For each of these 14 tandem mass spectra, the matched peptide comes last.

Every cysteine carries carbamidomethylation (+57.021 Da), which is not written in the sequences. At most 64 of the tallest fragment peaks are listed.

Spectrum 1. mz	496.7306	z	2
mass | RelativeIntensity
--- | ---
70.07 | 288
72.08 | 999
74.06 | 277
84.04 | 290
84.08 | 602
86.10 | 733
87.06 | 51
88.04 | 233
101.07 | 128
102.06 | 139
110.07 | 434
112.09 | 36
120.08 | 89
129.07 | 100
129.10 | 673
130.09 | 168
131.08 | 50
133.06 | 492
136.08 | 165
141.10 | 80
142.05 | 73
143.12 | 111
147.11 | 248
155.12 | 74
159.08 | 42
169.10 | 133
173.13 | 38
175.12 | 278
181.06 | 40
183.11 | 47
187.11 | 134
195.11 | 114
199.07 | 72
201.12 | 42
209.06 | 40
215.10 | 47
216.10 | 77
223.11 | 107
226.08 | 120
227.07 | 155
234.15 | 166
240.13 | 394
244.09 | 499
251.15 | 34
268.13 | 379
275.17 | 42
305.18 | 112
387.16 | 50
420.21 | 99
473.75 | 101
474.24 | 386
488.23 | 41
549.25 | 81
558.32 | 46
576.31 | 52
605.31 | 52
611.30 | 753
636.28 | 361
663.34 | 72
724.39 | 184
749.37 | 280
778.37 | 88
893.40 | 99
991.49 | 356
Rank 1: DQLSEDASK - 0.99
Molecular formula: C39H65N11O19 | Mass error: +0.8 ppm | Observed mass: 991.447 Da | Order not shown by the fragments: D1-Q2
Peak identities: imm E-18 = 84.04, imm K-17 = 84.08, imm L/I = 86.10, a1 = 88.04, imm Q = 101.07, imm E = 102.06, y1-18 = 129.10, y1-17 = 130.09, y1 = 147.11, a2 = 216.10, b2-18 = 226.08, b2-17 = 227.07, y2 = 234.15, b2 = 244.09, y3 = 305.18, y4 = 420.21, y5 = 549.25, y6 = 636.28, y7 = 749.37

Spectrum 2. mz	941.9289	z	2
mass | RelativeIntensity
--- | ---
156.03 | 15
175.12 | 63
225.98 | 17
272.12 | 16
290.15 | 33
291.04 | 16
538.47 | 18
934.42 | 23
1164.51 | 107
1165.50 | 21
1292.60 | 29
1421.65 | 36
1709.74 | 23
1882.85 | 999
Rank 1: TSTTAEKTEEEEKEDR - 0.90
Molecular formula: C74H123N21O36 | Mass error: -0.4 ppm | Observed mass: 1881.843 Da | Order not shown by the fragments: T1-A5, T8-E9, E10-E14
Peak identities: y1 = 175.12, b3-18 = 272.12, y2 = 290.15, y7 = 934.42, y9 = 1164.51, y10 = 1292.60, y11 = 1421.65, precursor = 1882.85

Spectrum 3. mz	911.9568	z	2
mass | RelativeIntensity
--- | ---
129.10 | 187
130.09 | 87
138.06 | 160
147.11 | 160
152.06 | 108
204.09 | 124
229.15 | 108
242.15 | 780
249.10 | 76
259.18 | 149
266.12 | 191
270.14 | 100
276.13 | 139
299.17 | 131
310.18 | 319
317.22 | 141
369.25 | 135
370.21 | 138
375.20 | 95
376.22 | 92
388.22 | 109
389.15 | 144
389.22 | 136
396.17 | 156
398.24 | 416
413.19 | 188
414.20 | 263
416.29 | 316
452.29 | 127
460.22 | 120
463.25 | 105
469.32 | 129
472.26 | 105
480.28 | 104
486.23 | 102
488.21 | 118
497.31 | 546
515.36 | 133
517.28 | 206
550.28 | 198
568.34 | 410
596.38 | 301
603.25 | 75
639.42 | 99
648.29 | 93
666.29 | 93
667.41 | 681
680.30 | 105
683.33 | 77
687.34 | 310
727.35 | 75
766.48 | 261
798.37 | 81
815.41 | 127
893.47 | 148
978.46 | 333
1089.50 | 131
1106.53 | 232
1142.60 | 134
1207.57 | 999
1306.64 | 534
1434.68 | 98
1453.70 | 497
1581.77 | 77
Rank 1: GAIQFVTQYQHSSTQK - 0.99
Molecular formula: C80H123N23O26 | Mass error: -1.0 ppm | Observed mass: 1821.899 Da | Order not shown by the fragments: G1-I3, T14-Q15
Peak identities: y1-18 = 129.10, y1-17 = 130.09, y1 = 147.11, b3 = 242.15, b4 = 370.21, internal QFV = 375.20, y3 = 376.22, internal IQF = 389.22, y4 = 463.25, b5 = 517.28, y5 = 550.28, y6 = 687.34, y12^2 = 727.35, y7-17 = 798.37, y7 = 815.41, y8 = 978.46, y9-17 = 1089.50, y9 = 1106.53, y10 = 1207.57, y11 = 1306.64, y12 = 1453.70, y13 = 1581.77

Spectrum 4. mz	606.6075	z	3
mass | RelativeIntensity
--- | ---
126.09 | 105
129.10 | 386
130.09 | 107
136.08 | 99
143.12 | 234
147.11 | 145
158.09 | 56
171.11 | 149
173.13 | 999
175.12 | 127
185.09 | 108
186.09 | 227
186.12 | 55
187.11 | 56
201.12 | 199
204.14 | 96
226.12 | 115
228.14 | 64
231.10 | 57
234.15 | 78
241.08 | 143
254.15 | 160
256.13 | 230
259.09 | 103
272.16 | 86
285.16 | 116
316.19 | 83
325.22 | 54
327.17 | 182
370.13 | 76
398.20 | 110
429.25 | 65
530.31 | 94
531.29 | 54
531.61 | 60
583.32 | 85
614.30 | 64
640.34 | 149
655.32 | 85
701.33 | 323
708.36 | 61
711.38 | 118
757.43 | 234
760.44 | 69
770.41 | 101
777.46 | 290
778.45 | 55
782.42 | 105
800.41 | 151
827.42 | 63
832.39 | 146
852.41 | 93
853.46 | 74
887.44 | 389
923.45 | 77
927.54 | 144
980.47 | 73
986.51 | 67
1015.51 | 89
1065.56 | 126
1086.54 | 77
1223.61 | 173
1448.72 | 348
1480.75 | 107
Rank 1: SIEEEEDVSVSSSHQR - 0.90
Molecular formula: C72H116N22O33 | Mass error: -3.8 ppm | Observed mass: 1816.801 Da | Order not shown by the fragments: S1-I2, E3-D7, S12-Q15
Peak identities: y1-17 = 158.09, a2 = 173.13, y1 = 175.12, b2 = 201.12, y5 = 614.30, y6 = 701.33, y7 = 800.41, y8 = 887.44, y9 = 986.51

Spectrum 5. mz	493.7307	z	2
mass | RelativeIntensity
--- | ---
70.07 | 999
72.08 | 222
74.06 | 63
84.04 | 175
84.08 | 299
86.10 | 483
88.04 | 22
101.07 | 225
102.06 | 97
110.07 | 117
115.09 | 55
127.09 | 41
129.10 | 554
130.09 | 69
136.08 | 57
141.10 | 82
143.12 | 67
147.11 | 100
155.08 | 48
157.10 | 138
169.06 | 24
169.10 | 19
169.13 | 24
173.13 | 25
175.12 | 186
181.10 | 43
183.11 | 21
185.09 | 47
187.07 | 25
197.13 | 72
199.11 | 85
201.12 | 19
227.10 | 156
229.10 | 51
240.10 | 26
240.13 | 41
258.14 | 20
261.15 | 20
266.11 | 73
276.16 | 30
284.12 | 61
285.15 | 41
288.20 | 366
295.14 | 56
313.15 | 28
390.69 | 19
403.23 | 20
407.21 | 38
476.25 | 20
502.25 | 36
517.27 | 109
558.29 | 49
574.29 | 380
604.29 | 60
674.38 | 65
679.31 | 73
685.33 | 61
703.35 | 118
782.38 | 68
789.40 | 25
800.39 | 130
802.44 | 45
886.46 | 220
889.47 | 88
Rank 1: EGPEGNDIR - 0.99
Molecular formula: C39H63N13O17 | Mass error: +0.4 ppm | Observed mass: 985.447 Da | Order not shown by the fragments: E1-G2, G5-N6
Peak identities: imm P = 70.07, imm E-18 = 84.04, imm L/I = 86.10, imm D = 88.04, a1 = 102.06, internal GP-28 = 127.09, internal GP = 155.08, b2-18 = 169.06, y1 = 175.12, b2 = 187.07, internal PE-28 = 199.11, internal PE = 227.10, b3-18 = 266.11, b3 = 284.12, y2 = 288.20, y3 = 403.23, y5 = 574.29, y6-18 = 685.33, y7-18 = 782.38, y7 = 800.39

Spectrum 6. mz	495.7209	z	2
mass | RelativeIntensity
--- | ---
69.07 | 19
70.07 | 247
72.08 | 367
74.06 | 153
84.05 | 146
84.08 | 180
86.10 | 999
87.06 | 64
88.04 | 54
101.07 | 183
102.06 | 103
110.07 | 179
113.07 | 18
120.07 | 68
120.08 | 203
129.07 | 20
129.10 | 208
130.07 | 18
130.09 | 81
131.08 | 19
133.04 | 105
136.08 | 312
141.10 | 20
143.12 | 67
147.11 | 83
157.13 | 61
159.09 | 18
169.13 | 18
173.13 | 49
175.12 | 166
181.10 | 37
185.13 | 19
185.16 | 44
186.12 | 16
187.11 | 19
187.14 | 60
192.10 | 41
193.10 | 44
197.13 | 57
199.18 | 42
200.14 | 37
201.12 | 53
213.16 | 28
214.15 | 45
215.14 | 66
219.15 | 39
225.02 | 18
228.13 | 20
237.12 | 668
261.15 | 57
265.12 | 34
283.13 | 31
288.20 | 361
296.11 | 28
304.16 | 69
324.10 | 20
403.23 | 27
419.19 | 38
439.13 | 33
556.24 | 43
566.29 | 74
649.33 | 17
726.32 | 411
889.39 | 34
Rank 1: TYCYDLR - 0.99
Molecular formula: C43H63N11O14S | Mass error: -0.4 ppm | Observed mass: 989.427 Da | Order not shown by the fragments: none
Peak identities: a1 = 74.06, imm L/I = 86.10, imm D = 88.04, imm C(cam) = 133.04, imm Y = 136.08, y1 = 175.12, a2 = 237.12, b2 = 265.12, y2 = 288.20, internal YC-28 = 296.11, internal YC = 324.10, y3 = 403.23, internal CYD = 439.13, y4 = 566.29, y5 = 726.32, y6 = 889.39

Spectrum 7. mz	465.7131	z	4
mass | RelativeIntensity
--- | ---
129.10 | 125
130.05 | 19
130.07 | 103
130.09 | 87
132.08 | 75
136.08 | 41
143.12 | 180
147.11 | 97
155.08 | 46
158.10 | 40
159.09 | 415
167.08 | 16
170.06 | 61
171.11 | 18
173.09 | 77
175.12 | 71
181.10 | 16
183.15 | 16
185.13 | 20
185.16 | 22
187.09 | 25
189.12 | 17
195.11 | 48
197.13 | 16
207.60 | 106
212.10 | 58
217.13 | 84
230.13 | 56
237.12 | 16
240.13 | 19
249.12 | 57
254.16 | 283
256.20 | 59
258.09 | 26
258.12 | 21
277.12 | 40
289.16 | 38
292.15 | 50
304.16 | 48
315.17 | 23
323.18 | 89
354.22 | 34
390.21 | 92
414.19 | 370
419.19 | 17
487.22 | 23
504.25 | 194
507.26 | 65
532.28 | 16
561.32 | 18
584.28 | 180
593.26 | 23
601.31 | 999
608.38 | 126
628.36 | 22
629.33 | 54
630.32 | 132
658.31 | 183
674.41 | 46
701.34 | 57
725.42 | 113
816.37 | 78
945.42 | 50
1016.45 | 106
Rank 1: RPCPFWAEDGHCSIK - 0.99
Molecular formula: C81H118N24O23S2 | Mass error: -0.5 ppm | Observed mass: 1858.823 Da | Order not shown by the fragments: R1-P2, P4-F5, G10-H11, C12-I14
Peak identities: y1-18 = 129.10, y1-17 = 130.09, y1 = 147.11, imm W = 159.09, b3^2 = 207.60, b2 = 254.16, b3 = 414.19, y4 = 507.26, y10-17^2 = 593.26, a5 = 630.32, b5 = 658.31, y6 = 701.34, y7 = 816.37, y8 = 945.42, y9 = 1016.45

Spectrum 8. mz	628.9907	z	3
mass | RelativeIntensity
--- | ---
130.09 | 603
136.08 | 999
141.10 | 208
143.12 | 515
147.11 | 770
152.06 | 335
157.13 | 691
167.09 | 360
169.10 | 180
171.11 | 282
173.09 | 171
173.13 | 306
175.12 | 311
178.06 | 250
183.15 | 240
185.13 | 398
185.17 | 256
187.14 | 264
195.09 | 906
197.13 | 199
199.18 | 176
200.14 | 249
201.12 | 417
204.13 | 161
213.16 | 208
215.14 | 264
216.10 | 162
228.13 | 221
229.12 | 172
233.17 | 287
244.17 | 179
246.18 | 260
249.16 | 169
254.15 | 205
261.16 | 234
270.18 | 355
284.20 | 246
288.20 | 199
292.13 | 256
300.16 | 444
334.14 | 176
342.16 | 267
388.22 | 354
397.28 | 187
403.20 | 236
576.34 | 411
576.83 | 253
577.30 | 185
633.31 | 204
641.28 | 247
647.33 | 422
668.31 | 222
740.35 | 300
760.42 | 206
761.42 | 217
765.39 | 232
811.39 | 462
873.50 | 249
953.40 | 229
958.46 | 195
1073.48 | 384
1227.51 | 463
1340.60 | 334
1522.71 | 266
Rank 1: GHFQNTEFHELISVVK - 0.90
Molecular formula: C86H129N23O25 | Mass error: -1.4 ppm | Observed mass: 1883.950 Da | Order not shown by the fragments: G1-H2, Q4-E10, I12-S13
Peak identities: y1-17 = 130.09, y1 = 147.11, a2 = 167.09, y3^2 = 173.13, b2 = 195.09, y2 = 246.18, b3 = 342.16, b14-18^2 = 811.39, b10 = 1227.51, b11 = 1340.60, b13-18 = 1522.71

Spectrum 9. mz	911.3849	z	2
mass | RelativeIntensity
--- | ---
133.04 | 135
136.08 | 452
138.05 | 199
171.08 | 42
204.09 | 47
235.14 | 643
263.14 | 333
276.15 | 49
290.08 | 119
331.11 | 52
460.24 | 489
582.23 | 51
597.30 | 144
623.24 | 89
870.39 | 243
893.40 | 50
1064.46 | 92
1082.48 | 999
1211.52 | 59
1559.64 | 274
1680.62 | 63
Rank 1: YVSTCEPDGTDHPSEK - 0.90
Molecular formula: C75H112N20O31S | Mass error: +1.6 ppm | Observed mass: 1820.755 Da | Order not shown by the fragments: Y1-V2, S3-C5, P7-D8, G9-D11, P13-S14, E15-K16
Peak identities: imm C(cam) = 133.04, imm Y = 136.08, a2 = 235.14, b2 = 263.14, y2 = 276.15, internal CE = 290.08, y4 = 460.24, y5 = 597.30, internal PDGTDH = 623.24, y8 = 870.39, y10-18 = 1064.46, y10 = 1082.48, y11 = 1211.52, y14 = 1559.64

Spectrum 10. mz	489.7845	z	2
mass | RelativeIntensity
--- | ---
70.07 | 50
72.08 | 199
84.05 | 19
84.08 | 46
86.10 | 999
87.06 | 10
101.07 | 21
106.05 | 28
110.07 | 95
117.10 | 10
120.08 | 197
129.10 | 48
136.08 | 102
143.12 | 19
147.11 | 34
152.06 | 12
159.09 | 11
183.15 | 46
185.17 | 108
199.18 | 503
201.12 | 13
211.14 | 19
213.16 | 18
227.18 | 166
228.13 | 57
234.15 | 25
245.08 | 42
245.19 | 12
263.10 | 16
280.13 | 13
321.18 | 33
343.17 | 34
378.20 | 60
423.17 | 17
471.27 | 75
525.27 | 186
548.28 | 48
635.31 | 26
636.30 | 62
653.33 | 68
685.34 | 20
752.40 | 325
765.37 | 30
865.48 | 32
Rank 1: LIVQFGSSK - 0.99
Molecular formula: C45H75N11O13 | Mass error: -0.1 ppm | Observed mass: 977.554 Da | Order not shown by the fragments: none
Peak identities: imm V = 72.08, imm Q-17 = 84.05, imm K-17 = 84.08, imm L/I = 86.10, imm Q = 101.07, imm F = 120.08, y1-18 = 129.10, y1 = 147.11, internal IV-28 = 185.17, a2 = 199.18, internal IV = 213.16, b2 = 227.18, internal VQ = 228.13, y2 = 234.15, y3 = 321.18, y4 = 378.20, y5 = 525.27, y6-18 = 635.31, y6-17 = 636.30, y6 = 653.33, y7 = 752.40, y8 = 865.48

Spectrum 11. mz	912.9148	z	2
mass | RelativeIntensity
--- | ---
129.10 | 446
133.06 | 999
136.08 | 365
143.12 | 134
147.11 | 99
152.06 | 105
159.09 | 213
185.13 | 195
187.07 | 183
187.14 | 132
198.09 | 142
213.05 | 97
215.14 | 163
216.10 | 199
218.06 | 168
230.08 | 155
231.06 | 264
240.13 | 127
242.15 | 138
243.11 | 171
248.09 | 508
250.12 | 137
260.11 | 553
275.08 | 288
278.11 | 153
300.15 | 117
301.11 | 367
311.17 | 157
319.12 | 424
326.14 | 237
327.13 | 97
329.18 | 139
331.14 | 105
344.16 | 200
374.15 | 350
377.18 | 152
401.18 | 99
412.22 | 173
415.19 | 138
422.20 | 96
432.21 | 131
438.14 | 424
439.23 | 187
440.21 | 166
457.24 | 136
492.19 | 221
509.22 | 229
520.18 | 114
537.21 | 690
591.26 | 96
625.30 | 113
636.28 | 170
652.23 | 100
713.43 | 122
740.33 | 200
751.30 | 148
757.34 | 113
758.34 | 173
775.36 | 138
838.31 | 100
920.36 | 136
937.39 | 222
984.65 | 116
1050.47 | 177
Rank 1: VCNYVDWIQNTIADN - 0.99
Molecular formula: C79H117N21O27S | Mass error: +0.1 ppm | Observed mass: 1823.815 Da | Order not shown by the fragments: V1-C2, Q9-T11
Peak identities: y1 = 133.06, imm Y = 136.08, imm W = 159.09, internal IA = 185.13, internal AD = 187.07, internal TI-28 = 187.14, internal NT-18 = 198.09, internal TI = 215.14, internal NT = 216.10, y2-18 = 230.08, y2-17 = 231.06, internal IQ = 242.15, internal QN = 243.11, y2 = 248.09, internal NY-28 = 250.12, b2 = 260.11, internal CN = 275.08, internal NY = 278.11, internal IAD = 300.15, y3-18 = 301.11, internal NTI-18 = 311.17, y3 = 319.12, internal QNT-18 = 326.14, internal NTI = 329.18, internal QNT = 344.16, b3 = 374.15, internal NYV = 377.18, internal VDW = 401.18, internal DWI = 415.19, y4 = 432.21, internal CNY = 438.14, internal IQNT = 457.24, a4 = 509.22, b4-17 = 520.18, b4 = 537.21, b5 = 636.28, b6 = 751.30, y7-18 = 757.34, y7 = 775.36, b7-17 = 920.36, b7 = 937.39, b8 = 1050.47

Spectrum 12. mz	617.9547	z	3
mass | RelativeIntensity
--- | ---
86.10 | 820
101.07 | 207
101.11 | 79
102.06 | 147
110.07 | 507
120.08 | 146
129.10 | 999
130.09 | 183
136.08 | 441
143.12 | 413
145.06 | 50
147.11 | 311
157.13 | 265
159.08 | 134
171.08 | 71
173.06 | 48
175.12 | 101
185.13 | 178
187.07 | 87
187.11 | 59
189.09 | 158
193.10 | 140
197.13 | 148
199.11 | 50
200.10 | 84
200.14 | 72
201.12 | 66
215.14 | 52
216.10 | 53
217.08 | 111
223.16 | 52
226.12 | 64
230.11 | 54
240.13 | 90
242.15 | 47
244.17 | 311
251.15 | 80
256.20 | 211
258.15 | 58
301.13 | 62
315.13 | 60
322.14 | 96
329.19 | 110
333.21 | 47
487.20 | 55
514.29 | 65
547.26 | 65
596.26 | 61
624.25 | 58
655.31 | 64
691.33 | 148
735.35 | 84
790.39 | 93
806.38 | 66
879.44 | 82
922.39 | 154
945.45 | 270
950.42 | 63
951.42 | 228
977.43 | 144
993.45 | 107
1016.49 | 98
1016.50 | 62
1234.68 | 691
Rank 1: DAYHHLQGQFHEQNK - 0.90
Molecular formula: C81H114N26O25 | Mass error: -1.4 ppm | Observed mass: 1850.842 Da | Order not shown by the fragments: D1-A2, Y3-H4, L6-F10, H11-N14
Peak identities: imm L/I = 86.10, imm Q = 101.07, imm K = 101.11, imm E = 102.06, imm H = 110.07, imm F = 120.08, y1-18 = 129.10, y1-17 = 130.09, imm Y = 136.08, y1 = 147.11, a2 = 159.08, b2 = 187.07, a3 = 322.14, b4 = 487.20, b5 = 624.25, y5 = 655.31

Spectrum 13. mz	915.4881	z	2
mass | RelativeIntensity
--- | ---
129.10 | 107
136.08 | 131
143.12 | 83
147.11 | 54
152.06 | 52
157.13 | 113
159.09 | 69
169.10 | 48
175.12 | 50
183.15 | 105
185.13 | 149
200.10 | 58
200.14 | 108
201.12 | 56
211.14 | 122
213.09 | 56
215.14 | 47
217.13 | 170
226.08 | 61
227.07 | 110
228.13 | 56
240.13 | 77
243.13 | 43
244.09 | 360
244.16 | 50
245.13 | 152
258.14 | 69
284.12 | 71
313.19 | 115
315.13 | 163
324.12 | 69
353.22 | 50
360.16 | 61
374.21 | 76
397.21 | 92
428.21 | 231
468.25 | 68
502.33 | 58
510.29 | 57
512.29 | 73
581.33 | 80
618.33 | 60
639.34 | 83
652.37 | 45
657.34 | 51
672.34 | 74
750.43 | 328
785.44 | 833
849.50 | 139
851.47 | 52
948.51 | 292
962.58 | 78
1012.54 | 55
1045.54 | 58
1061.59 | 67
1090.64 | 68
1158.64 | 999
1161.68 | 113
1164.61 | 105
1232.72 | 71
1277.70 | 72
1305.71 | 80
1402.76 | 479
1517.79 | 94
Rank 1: LAQDPFPLYPGELLEK - 0.99
Molecular formula: C87H132N18O25 | Mass error: +0.3 ppm | Observed mass: 1828.962 Da | Order not shown by the fragments: L1-A2, P10-E12, L13-E15
Peak identities: y1-18 = 129.10, imm Y = 136.08, y1 = 147.11, a2 = 157.13, internal PL-28 = 183.15, b2 = 185.13, internal AQ = 200.10, internal PL = 211.14, internal DP = 213.09, internal EL-28 = 215.14, internal PF-28 = 217.13, internal EL = 243.13, internal QD = 244.09, internal PF = 245.13, y2-18 = 258.14, internal PGE = 284.12, b3 = 313.19, internal AQD = 315.13, internal DPF = 360.16, internal PLY = 374.21, internal PGEL = 397.21, b4 = 428.21, y4 = 502.33, internal PGELL = 510.29, internal PFPLY = 618.33, internal PGELLE = 639.34, b6 = 672.34, y7 = 785.44, y8 = 948.51, b9 = 1045.54, y9 = 1061.59, y10 = 1158.64, y11 = 1305.71, y12 = 1402.76, y13 = 1517.79

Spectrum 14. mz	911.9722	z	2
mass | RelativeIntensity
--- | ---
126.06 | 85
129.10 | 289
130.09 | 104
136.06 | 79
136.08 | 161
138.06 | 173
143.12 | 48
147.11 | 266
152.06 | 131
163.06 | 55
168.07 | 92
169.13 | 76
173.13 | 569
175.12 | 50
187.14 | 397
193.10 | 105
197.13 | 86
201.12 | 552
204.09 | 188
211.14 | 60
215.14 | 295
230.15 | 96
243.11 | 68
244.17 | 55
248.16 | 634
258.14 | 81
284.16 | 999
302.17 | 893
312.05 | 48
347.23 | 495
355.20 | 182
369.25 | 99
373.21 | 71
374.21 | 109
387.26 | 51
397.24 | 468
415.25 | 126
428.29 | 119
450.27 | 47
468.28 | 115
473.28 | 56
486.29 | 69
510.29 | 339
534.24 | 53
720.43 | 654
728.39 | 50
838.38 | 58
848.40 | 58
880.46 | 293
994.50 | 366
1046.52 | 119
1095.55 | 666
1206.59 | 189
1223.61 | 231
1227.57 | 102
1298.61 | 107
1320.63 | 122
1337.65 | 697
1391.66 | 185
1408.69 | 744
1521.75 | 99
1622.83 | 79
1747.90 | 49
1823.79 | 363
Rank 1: SITIANQTNCPLYVTK - 0.99
Molecular formula: C79H131N21O26S | Mass error: +0.2 ppm | Observed mass: 1821.930 Da | Order not shown by the fragments: S1-I2, P11-L12
Peak identities: y1-18 = 129.10, y1-17 = 130.09, imm Y = 136.08, y1 = 147.11, a2 = 173.13, internal IT-28 = 187.14, internal IT-18 = 197.13, b2 = 201.12, internal PL = 211.14, internal IT = 215.14, y2-18 = 230.15, internal NQ = 243.11, y2 = 248.16, b3-18 = 284.16, b3 = 302.17, y3 = 347.23, internal PLY = 374.21, a4 = 387.26, b4-18 = 397.24, b4 = 415.25, b5-18 = 468.28, internal PLYV = 473.28, b5 = 486.29, y4 = 510.29, internal CPLY = 534.24, y6 = 720.43, b7 = 728.39, y7 = 880.46, y8 = 994.50, y9 = 1095.55, y10-17 = 1206.59, y10 = 1223.61, y11-17 = 1320.63, y11 = 1337.65, y12-17 = 1391.66, y12 = 1408.69, y14 = 1622.83

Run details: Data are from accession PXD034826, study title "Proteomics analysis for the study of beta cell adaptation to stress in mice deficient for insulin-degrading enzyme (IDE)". Origin (species): Mus musculus. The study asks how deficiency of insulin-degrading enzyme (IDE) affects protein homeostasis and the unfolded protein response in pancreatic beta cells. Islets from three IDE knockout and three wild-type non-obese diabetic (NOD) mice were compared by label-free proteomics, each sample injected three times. Protein cleavage by trypsin. Instrument | timsTOF. Note that fragments of known charge are reported as if singly charged.